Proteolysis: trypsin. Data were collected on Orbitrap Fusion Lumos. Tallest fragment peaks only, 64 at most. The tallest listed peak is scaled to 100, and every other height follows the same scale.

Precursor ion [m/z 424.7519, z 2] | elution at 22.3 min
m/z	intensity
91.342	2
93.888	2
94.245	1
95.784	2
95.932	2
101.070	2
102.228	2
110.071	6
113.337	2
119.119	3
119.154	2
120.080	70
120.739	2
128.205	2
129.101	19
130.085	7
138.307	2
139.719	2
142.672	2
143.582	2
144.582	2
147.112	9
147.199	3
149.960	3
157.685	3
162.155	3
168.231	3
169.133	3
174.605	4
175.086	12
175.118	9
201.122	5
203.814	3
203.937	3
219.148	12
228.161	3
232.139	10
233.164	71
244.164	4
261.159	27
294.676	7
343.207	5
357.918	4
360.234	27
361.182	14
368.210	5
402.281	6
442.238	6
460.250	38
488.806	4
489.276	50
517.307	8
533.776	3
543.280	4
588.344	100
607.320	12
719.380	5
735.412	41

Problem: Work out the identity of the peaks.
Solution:
  588.34 y5
  233.16 a2
  120.08 immonium F
  735.41 y6
  261.16 b2
  129.10 y1-H2O
  147.11 y1
  294.68 y5^2
  130.09 y1-NH3
  442.24 VEGR internal
  368.21 y6^2
  343.21 y3-NH3

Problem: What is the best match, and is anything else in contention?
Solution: LFVEGRK 0.99

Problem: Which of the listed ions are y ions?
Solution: y1, y5 and y6.

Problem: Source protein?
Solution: 3-deoxy-D-manno-octulosonic acid transferase (Fjoh_1726, A5FJ66), residues 28 to 34.

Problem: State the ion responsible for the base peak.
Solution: Identity of m/z 588.344: y5 - the last 5 residues (VEGRK), charge 1+.